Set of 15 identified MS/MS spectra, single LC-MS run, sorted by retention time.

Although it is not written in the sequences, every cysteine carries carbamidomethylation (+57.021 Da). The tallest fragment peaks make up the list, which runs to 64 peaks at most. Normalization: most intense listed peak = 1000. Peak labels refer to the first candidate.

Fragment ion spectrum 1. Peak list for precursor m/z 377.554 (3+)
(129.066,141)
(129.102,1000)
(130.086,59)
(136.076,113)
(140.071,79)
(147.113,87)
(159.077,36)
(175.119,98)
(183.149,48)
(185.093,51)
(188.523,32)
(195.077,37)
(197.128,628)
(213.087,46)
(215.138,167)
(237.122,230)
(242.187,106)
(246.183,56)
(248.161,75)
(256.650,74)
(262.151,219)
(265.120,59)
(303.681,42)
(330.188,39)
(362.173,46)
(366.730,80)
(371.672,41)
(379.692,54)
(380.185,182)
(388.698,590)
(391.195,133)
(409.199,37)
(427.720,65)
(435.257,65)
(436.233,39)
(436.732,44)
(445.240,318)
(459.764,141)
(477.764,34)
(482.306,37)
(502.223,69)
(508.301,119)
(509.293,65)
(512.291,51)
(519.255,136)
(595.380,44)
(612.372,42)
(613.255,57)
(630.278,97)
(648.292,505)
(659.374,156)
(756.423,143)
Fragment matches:
y1+ 175.119
y2+ 262.151
y4+ 519.255
y5+ 648.292
y7++ 445.240
y8++ 509.293
b2+ 242.187
b7++ 435.257
y4-NH3+ 502.223
y5-H2O+ 630.278
y7-H2O++ 436.233
y7-NH3++ 436.732
b5-NH3+ 595.380
Putative IDs:
1. LKKLEEQSR	95%

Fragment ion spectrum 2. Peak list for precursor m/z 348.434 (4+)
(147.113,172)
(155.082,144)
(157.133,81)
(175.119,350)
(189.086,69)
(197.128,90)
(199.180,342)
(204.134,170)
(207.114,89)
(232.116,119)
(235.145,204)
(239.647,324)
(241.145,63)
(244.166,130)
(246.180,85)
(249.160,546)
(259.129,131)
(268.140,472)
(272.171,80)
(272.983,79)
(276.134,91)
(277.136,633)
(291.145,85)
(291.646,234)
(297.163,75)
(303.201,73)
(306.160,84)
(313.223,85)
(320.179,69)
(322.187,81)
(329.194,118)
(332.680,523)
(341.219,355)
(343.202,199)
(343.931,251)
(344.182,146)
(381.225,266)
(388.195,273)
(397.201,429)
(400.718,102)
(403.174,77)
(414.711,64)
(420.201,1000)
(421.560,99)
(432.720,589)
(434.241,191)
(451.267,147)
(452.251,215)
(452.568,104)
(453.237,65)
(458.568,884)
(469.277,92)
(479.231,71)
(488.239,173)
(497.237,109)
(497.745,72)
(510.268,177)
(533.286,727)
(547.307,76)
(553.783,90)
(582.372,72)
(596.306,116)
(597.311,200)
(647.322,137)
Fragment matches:
y1+ 175.119
y2+ 322.187
y3++ 239.647
y4++ 297.163
y5++ 332.680
y6++ 397.201
y7++ 432.720
y8++ 497.237
y9++ 553.783
y10+++ 421.560
y5-NH3+ 647.322
y6-H2O++ 388.195
y8-H2O++ 488.239
b2-NH3+ 268.140
b3-NH3+ 381.225
b4-NH3+ 510.268
prec-H2O++++ 343.931
prec-NH3++++ 344.182
Putative IDs:
1. QRLEAEADRFR	99%

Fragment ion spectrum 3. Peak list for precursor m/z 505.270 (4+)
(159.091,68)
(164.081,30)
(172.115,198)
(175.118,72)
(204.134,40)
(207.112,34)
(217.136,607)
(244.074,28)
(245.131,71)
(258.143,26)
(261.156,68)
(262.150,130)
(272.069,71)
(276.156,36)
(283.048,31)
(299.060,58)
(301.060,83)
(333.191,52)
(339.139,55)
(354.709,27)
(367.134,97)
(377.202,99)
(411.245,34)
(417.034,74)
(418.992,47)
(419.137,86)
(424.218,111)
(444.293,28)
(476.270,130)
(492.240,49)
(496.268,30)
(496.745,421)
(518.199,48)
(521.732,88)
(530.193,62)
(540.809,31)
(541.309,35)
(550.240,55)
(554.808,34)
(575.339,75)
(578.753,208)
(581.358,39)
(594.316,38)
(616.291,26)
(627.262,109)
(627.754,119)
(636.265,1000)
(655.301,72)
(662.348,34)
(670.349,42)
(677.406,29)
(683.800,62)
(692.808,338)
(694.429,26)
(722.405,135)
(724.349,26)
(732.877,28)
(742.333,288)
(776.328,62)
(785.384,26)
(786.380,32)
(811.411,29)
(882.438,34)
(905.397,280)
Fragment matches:
y2+ 204.134
y3+ 261.156
y4+ 424.218
y6+ 594.316
b5+ 541.309
b6+ 670.349
b10++ 554.808
b12++ 662.348
b5-H2O++ 262.150
b9-H2O++ 496.268
b14-NH3++ 732.877
Putative IDs:
1. RPSSLEKPNVTNTGIYGGK	90%
Another precursor seems to contribute: QCFVVTEK, 2+, precursor 505.75. Ions: y2+ 276.156, y3+ 377.202, y4+ 476.270, y5+ 575.339, y6+ 722.405, y7+ 882.438

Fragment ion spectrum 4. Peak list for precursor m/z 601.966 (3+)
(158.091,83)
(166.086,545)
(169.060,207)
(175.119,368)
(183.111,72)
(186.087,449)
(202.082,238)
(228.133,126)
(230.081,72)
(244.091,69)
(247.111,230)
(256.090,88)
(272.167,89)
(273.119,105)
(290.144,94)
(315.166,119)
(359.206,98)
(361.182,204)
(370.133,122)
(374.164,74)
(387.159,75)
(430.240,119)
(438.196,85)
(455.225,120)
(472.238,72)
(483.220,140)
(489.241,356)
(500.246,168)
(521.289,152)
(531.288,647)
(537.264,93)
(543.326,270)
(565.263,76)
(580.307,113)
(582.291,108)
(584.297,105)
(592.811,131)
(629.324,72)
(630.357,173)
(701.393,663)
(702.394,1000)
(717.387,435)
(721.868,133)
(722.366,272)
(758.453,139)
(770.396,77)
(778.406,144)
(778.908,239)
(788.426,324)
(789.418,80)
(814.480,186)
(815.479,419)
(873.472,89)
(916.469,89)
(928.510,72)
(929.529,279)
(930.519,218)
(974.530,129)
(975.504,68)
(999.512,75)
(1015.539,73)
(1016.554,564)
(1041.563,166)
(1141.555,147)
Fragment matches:
y1+ 175.119
y3+ 359.206
y4+ 430.240
y5+ 531.288
y6+ 630.357
y7+ 717.387
y8+ 788.426
b4+ 374.164
y1-NH3+ 158.091
y11-H2O+ 1141.555
Putative IDs:
1. SSQASALNEQASVTASPR	99%
Another precursor seems to contribute: ANSNLVLQADR, 2+, precursor 600.82. Ions: b2+ 186.087, b3+ 273.119, y2+ 290.144, y3+ 361.182, b4+ 387.159, y4+ 489.241, b5+ 500.246, y6+ 701.393, y7+ 814.480

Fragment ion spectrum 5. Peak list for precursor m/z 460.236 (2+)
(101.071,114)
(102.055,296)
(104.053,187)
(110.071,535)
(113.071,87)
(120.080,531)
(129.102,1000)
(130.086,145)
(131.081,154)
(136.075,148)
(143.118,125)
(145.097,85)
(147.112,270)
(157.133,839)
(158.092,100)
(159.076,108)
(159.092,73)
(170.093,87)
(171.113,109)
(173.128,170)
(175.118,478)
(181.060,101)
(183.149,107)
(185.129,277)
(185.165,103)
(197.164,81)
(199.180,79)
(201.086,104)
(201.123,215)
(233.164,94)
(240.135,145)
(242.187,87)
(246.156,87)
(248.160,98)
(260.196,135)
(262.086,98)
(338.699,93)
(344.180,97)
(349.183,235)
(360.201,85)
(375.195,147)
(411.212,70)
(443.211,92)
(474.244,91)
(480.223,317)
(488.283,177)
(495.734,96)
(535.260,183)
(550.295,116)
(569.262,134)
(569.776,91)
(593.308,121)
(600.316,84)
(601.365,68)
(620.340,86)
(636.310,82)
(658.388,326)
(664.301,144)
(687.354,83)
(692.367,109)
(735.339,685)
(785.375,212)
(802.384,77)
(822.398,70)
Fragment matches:
y1+ 175.118
y3+ 375.195
y4+ 488.283
y5+ 601.365
y6+ 658.388
b2+ 262.086
y1-NH3+ 158.092
immonium E 102.055
immonium M 104.053
Putative IDs:
1. NM(ox)GLIAER	90%

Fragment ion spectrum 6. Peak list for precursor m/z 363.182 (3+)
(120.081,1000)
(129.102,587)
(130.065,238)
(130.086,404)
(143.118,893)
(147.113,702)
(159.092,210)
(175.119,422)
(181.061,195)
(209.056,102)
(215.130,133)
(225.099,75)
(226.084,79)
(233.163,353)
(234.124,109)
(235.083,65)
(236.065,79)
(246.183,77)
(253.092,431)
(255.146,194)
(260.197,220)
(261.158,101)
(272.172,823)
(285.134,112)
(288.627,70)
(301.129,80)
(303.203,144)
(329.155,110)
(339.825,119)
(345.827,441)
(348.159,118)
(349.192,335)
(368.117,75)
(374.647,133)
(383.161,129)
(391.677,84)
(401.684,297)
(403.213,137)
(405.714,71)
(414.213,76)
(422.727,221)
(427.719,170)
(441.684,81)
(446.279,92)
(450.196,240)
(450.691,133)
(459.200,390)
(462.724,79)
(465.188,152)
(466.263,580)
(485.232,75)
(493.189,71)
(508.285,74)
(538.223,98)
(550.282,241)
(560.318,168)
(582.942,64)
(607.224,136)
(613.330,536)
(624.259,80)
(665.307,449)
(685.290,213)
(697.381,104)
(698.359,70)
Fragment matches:
y1+ 147.113
y2+ 260.197
y3+ 446.279
y4+ 560.318
y5+ 697.381
y5++ 349.192
y6++ 422.727
y1-H2O+ 129.102
y1-NH3+ 130.086
y3-NH3++ 215.130
y6-NH3++ 414.213
b2-H2O+ 226.084
b5-H2O+ 624.259
immonium F 120.081
immonium W 159.092
Putative IDs:
1. ENFHNWLK	99%
Another precursor seems to contribute: GLDHDFMPR, 3+, precursor 363.17. Ions: y1+ 175.119, y2+ 272.172, y3+ 403.213, b5+ 538.223, y4+ 550.282, y5+ 665.307, b6+ 685.290

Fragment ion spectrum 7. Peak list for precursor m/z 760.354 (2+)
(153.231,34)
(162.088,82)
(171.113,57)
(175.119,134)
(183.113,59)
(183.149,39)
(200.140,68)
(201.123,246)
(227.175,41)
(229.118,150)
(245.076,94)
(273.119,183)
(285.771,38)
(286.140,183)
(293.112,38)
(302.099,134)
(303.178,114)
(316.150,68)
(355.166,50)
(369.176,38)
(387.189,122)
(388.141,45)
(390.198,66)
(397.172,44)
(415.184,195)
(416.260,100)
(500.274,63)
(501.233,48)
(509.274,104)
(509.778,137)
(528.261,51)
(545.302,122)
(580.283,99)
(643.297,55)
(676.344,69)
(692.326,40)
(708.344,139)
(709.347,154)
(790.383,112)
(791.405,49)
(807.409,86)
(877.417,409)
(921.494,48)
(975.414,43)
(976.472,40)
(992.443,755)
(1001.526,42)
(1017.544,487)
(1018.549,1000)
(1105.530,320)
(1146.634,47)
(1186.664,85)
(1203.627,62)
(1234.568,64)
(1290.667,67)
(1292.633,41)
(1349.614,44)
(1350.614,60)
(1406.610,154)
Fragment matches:
y1+ 175.119
y2+ 303.178
y3+ 416.260
y4+ 545.302
y5+ 676.344
y6+ 790.383
y7+ 877.417
y8+ 992.443
y9+ 1105.530
y10+ 1234.568
y11+ 1349.614
y12+ 1406.610
b2+ 171.113
b3+ 286.140
b4+ 415.184
b5+ 528.261
b6+ 643.297
b9+ 975.414
y6-NH3++ 387.189
b4-H2O+ 397.172
a5+ 500.274
internal LD-CO 201.123
internal LD 229.118
internal DE 245.076
internal GDE 302.099
internal LDS 316.150
y11+ iso1 1350.614
Putative IDs:
1. IGDELDSNMELQR	99%

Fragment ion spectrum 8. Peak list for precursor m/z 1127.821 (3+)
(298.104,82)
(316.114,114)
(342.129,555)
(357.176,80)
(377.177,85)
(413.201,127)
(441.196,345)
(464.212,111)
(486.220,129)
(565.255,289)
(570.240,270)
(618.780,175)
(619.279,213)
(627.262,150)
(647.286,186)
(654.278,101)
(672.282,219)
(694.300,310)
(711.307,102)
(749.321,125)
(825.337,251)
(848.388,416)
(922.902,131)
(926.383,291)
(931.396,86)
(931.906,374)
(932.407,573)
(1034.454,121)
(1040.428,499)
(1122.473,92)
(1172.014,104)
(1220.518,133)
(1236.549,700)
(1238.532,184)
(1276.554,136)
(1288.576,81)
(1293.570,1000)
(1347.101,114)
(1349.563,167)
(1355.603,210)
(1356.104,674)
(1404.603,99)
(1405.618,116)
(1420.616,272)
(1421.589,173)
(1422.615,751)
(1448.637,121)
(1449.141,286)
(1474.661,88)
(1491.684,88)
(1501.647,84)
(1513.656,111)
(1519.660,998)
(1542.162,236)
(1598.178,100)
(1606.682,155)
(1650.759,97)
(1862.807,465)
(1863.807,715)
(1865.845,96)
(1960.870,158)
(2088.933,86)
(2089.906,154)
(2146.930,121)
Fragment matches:
y3+ 377.177
y4+ 464.212
y5+ 565.255
y6+ 694.300
y7+ 825.337
y8+ 926.383
y9+ 1040.428
y11+ 1236.549
y11++ 618.780
y12+ 1293.570
y12++ 647.286
y13+ 1422.615
y17+ 1862.807
y17++ 931.906
y25++ 1355.603
y27++ 1448.637
b4+ 357.176
b5+ 486.220
b7+ 672.282
b14+ 1420.616
b15+ 1519.660
b20+ 2088.933
y10-NH3+ 1122.473
y12-NH3+ 1276.554
y13-H2O+ 1404.603
y17-H2O++ 922.902
y25-NH3++ 1347.101
b7-H2O+ 654.278
b15-H2O+ 1501.647
internal EGE-H2O 298.104
internal EGE 316.114
internal PDE 342.129
internal EVPD 441.196
internal PDEVE 570.240
internal PDEVEG 627.262
y11++ iso1 619.279
y17++ iso1 932.407
y13-H2O+ iso1 1405.618
y27++ iso1 1449.141
y17+ iso1 1863.807
Putative IDs:
1. AVEGEGEPAAEHNEVPDEVEGPVNTMETSSDR	99%

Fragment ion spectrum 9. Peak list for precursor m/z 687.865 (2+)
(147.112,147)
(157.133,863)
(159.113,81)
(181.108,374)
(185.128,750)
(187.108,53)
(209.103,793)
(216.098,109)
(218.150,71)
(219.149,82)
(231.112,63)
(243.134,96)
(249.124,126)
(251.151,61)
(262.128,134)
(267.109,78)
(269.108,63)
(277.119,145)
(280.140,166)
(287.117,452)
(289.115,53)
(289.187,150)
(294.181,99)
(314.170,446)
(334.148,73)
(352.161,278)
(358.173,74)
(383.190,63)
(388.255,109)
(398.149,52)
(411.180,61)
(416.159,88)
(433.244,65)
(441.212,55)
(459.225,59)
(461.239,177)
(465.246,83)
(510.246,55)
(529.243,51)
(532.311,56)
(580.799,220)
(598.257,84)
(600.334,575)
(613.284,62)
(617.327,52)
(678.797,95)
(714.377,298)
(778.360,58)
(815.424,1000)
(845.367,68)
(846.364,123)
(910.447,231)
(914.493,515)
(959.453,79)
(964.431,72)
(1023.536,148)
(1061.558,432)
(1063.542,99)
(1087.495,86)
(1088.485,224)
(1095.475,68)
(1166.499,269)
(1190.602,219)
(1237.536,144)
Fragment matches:
y1+ 147.112
y2+ 218.150
y3+ 289.187
y4+ 388.255
y6+ 600.334
y7+ 714.377
y8+ 815.424
y9+ 914.493
y10+ 1061.558
y11+ 1190.602
b2+ 185.128
b3+ 314.170
b4+ 461.239
a2+ 157.133
a4+ 433.244
internal TN 216.098
internal LE 243.134
internal EF-CO 249.124
internal EF 277.119
internal PDVA 383.190
Putative IDs:
1. ALEFVTNPDVAAK	99%

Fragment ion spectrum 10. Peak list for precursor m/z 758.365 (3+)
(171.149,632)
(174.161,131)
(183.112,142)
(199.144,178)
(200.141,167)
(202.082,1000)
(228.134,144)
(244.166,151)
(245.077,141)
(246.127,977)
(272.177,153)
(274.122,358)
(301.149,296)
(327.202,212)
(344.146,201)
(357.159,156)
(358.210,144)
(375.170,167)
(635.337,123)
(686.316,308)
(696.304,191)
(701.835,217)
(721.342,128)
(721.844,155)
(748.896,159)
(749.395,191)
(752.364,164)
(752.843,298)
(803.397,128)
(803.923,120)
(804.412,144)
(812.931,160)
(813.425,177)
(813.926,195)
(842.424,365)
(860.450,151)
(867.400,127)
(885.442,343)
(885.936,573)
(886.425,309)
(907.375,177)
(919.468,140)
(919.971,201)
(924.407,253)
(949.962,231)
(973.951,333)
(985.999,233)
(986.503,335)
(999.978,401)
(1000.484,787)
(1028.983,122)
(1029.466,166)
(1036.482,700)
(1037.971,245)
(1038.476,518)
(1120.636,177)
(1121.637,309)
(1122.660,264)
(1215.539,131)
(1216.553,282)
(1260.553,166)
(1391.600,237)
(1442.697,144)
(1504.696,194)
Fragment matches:
y2+ 244.166
y3+ 358.210
y10+ 1260.553
y11+ 1391.600
y11++ 696.304
y12+ 1504.696
y12++ 752.843
y15++ 924.407
y16++ 973.951
y17++ 1037.971
b2+ 199.144
b3+ 327.202
y17-H2O++ 1028.983
y17-NH3++ 1029.466
a2+ 171.149
prec-H2O+++ 752.364
internal VDE 344.146
y17++ iso1 1038.476
Putative IDs:
1. VVQVDEVIMEEEEEEKNPK	90%

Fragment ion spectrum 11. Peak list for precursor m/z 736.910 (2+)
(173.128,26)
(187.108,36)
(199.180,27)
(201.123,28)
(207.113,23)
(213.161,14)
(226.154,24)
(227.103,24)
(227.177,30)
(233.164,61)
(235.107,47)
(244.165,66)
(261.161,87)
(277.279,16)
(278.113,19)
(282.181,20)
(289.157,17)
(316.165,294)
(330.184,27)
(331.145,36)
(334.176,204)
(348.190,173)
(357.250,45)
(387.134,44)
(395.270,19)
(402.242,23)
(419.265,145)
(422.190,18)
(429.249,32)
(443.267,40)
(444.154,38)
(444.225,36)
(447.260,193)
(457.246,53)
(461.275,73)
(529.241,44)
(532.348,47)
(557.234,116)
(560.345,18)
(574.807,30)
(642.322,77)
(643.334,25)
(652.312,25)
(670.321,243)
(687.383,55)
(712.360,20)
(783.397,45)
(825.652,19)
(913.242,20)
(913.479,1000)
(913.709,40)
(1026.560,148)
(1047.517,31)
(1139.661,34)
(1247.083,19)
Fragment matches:
y2+ 244.165
y3+ 357.250
y6+ 687.383
y8+ 913.479
y8++ 457.246
y9+ 1026.560
y10+ 1139.661
b2+ 187.108
b3+ 334.176
b4+ 447.260
b5+ 560.345
y2-H2O+ 226.154
b3-H2O+ 316.165
b4-H2O+ 429.249
a4+ 419.265
a5+ 532.348
internal LI-CO 199.180
internal SF-CO 207.113
internal PE 227.103
internal LI 227.177
internal FL-CO 233.164
internal SF 235.107
internal FL 261.161
internal SFL-H2O 330.184
internal CGL 331.145
internal SFL 348.190
internal PEC 387.134
internal PECG 444.154
internal CGLL 444.225
internal SFLI 461.275
internal PECGLL 670.321
Putative IDs:
1. VSFLIPECGLLPK	99%

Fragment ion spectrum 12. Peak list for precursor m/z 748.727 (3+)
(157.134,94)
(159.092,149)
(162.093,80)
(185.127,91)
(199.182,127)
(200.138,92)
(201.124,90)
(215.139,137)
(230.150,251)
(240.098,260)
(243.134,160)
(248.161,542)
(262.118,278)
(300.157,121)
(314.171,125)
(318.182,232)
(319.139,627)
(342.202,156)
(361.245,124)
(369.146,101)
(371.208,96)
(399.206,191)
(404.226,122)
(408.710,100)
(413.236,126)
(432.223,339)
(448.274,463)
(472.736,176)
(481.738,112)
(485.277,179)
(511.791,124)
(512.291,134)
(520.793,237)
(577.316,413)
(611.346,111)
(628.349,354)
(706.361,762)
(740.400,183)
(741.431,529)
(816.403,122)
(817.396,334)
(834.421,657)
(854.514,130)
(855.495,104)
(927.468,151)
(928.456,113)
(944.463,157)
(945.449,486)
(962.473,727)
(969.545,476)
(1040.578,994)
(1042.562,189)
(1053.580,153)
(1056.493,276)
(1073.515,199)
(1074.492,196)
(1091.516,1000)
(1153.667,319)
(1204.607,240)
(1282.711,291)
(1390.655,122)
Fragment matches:
y2+ 248.161
y3+ 361.245
y4+ 448.274
y5+ 577.316
y6+ 706.361
y7+ 834.421
y8+ 962.473
y8++ 481.738
y9+ 1091.516
y10+ 1204.607
y12+ 1390.655
b2+ 230.150
b6+ 628.349
b7+ 741.431
b8+ 854.514
b9+ 969.545
b9++ 485.277
b10+ 1040.578
b10++ 520.793
b11+ 1153.667
b12+ 1282.711
y7-H2O+ 816.403
y7-NH3+ 817.396
y7-H2O++ 408.710
y8-H2O+ 944.463
y8-NH3+ 945.449
y8-H2O++ 472.736
y9-H2O+ 1073.515
y9-NH3+ 1074.492
b10-H2O++ 511.791
internal AL-CO 157.134
internal AL 185.127
internal SI 201.124
internal IT 215.139
internal LE 243.134
internal LDA 300.157
internal ALE 314.171
internal ILD 342.202
internal PMGI 399.206
internal ILDA 413.236
internal PMGII 512.291
Putative IDs:
1. KTPMGIILDALEQQEESITK	99%

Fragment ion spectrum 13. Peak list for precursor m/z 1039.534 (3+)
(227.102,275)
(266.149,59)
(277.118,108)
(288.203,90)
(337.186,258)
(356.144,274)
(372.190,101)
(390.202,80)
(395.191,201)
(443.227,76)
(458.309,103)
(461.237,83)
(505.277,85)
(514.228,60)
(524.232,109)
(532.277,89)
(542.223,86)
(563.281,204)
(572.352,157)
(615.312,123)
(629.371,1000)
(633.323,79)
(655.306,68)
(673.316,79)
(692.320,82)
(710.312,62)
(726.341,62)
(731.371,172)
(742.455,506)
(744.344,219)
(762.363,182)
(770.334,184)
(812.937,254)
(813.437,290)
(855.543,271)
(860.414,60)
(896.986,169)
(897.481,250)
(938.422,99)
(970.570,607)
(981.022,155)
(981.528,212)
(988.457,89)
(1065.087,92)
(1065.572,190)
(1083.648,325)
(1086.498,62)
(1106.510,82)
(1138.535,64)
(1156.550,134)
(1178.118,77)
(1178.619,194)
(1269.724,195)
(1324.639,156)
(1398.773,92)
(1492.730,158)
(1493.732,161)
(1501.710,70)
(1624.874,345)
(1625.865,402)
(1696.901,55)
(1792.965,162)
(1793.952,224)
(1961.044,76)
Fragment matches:
y2+ 288.203
y4+ 458.309
y5+ 572.352
y6+ 629.371
y7+ 742.455
y8+ 855.543
y9+ 970.570
y10+ 1083.648
y11+ 1269.724
y12+ 1398.773
y14+ 1624.874
y14++ 812.937
y16+ 1792.965
y16++ 896.986
y18+ 1961.044
y18++ 981.022
y20++ 1065.087
y22++ 1178.118
b2+ 277.118
b3+ 390.202
b4+ 461.237
b5+ 532.277
b6+ 633.323
b7+ 762.363
b9+ 988.457
b11+ 1156.550
b13+ 1324.639
b15+ 1492.730
b3-H2O+ 372.190
b4-H2O+ 443.227
b6-H2O+ 615.312
b7-H2O+ 744.344
b11-H2O+ 1138.535
internal EP 227.102
internal PAP 266.149
internal PAPA 337.186
internal EPE 356.144
internal PEPA 395.191
internal PAPAPA 505.277
internal PAPEE 524.232
internal PEEW 542.223
internal PEPAPA 563.281
internal PEEWL 655.306
internal PAPEEW 710.312
internal PEEWLD 770.334
y14++ iso1 813.437
y16++ iso1 897.481
y18++ iso1 981.528
y22++ iso1 1178.619
b15+ iso1 1493.732
y14+ iso1 1625.865
Putative IDs:
1. EFLAATEPEPAPAPAPEEWLDILGNGLLR	99%

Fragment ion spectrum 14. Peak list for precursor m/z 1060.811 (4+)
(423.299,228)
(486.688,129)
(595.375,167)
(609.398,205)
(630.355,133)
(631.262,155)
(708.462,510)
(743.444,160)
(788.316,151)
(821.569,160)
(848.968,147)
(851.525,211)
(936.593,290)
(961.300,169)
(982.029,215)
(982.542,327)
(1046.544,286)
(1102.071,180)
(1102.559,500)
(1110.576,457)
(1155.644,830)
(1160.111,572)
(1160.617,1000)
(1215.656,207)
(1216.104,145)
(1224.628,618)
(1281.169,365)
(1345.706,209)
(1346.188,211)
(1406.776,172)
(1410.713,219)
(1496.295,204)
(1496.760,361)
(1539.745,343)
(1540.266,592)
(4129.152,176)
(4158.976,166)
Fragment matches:
y5+ 630.355
y6+ 743.444
y10+ 1155.644
y17++ 982.029
y18++ 1046.544
y19++ 1110.576
y20++ 1160.111
y21++ 1224.628
y22++ 1281.169
y23++ 1345.706
y27++ 1539.745
b6+ 595.375
b7+ 708.462
y19-NH3++ 1102.071
y21-NH3++ 1216.104
y20++ iso1 1160.617
Putative IDs:
1. VVSPVLILDLISGDEELEVQEDVTLEHLPESVLQDVIR	90%

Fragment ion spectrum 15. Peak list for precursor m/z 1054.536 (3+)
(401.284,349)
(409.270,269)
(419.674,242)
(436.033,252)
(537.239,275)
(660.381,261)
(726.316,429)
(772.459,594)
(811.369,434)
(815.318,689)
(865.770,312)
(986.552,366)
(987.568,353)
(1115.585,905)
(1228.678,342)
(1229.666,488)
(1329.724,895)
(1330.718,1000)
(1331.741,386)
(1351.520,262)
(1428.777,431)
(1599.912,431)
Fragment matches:
y3+ 401.284
y6+ 772.459
y8+ 986.552
y9+ 1115.585
y10+ 1228.678
y11+ 1329.724
y12+ 1428.777
b8+ 815.318
b12+ 1351.520
y11+ iso1 1330.718
Putative IDs:
1. VNNEGEGDPFYEVLGLVTLEDVIEEIIR	90%

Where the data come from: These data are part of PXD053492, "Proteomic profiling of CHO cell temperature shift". Sample source (organism): Cricetulus griseus. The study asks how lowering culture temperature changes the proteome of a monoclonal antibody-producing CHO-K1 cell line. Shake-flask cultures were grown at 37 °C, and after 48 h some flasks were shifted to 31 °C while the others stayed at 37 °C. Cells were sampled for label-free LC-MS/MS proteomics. Proteins were subjected to digestion with trypsin. How were the spectra acquired? On Orbitrap Eclipse, using HCD.